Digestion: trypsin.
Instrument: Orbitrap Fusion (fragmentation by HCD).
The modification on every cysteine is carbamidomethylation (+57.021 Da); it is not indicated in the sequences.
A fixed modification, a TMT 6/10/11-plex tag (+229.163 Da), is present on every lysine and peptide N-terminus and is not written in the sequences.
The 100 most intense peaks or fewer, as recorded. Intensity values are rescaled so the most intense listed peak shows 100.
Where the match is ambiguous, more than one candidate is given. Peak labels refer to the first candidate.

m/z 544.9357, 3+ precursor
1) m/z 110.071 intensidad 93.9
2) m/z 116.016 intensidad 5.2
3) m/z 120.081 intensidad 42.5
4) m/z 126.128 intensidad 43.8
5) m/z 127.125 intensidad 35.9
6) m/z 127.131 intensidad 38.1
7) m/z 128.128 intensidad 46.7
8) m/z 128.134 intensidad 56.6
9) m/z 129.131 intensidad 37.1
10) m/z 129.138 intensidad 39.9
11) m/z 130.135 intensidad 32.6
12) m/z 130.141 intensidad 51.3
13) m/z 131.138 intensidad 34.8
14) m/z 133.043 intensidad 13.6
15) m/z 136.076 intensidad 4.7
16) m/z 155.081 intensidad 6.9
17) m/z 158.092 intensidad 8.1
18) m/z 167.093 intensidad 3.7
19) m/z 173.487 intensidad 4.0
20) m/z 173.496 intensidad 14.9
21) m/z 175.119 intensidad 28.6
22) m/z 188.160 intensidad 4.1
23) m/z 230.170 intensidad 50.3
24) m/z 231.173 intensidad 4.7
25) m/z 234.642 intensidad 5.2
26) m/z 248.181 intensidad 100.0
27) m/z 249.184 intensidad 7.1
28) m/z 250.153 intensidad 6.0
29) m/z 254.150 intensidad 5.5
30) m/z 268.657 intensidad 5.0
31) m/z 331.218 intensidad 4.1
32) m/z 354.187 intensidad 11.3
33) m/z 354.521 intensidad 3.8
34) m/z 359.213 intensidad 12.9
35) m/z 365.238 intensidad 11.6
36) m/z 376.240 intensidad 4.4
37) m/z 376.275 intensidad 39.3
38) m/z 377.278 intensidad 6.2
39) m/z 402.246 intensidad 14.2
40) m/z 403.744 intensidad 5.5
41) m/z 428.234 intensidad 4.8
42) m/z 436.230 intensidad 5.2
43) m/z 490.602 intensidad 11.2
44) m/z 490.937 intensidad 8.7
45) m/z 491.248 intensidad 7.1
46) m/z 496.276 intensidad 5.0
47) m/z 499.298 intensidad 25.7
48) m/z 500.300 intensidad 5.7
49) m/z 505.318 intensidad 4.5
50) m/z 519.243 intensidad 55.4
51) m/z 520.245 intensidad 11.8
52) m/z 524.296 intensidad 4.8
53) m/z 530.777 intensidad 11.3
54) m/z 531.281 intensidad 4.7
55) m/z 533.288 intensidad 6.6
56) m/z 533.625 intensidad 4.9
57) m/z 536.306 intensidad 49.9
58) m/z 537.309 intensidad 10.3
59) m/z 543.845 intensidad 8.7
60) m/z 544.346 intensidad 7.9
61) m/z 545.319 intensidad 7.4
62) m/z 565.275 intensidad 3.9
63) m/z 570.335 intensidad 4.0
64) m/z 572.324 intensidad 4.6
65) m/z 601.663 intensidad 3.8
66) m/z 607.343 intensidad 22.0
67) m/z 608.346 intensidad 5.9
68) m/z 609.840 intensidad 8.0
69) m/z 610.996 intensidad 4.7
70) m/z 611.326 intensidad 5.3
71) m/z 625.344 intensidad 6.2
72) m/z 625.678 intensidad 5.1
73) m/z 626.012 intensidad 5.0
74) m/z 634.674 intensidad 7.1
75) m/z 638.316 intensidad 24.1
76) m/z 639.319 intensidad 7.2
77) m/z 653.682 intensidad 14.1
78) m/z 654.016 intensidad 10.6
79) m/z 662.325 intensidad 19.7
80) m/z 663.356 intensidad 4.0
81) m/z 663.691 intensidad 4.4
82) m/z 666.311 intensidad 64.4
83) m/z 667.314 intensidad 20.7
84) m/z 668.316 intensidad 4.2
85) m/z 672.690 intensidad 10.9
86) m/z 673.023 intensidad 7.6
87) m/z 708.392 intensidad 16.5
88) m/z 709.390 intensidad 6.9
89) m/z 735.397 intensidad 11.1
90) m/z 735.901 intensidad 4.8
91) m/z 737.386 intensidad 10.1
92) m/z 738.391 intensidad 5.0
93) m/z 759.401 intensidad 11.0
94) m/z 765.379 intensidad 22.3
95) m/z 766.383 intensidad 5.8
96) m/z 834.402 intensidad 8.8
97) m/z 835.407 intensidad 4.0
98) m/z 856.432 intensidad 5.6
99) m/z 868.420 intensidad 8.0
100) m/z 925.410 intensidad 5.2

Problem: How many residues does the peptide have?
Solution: The peptide is 9 residues long.

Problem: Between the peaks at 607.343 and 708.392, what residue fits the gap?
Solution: Observed difference: 101.049. Matching residue: threonine (T). Residue mass: 101.048.

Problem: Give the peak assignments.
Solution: 120.081 F immonium | 126.128 reporter ion | 127.125 reporter ion | 127.131 reporter ion | 128.128 reporter ion | 128.134 reporter ion | 129.131 reporter ion | 129.138 reporter ion | 130.135 reporter ion | 130.141 reporter ion | 131.138 reporter ion | 133.043 C(cam) immonium | 230.170 intact tag | 231.173 intact tag+i | 268.657 y2(2+) | 331.218 a1 | 359.213 b1 | 376.275 y1 | 377.278 y1+i | 491.248 a2 | 519.243 b2 | 520.245 b2+i | 536.306 y2 | 537.309 y2+i | 607.343 y3 | 608.346 y3+i | 638.316 a3 | 639.319 a3+i | 666.311 b3 | 667.314 b3+i | 668.316 b3+2i | 708.392 y4 | 709.390 y4+i | 737.386 a4 | 738.391 a4+i | 765.379 b4 | 766.383 b4+i | 868.420 y5 | 925.410 b5

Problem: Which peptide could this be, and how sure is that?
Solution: ECFVCTACK (prob. 0.99)

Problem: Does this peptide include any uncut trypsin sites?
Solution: Missed cleavages: none.

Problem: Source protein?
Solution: Four and a half LIM domains 2 (A0A8D0JZQ8), residues 238 to 246 (not unique: other genes encoding it, 7).

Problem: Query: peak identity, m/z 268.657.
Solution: You are looking at y2(2+) at m/z 268.657, which corresponds to the last 2 residues (CK), charge 2+.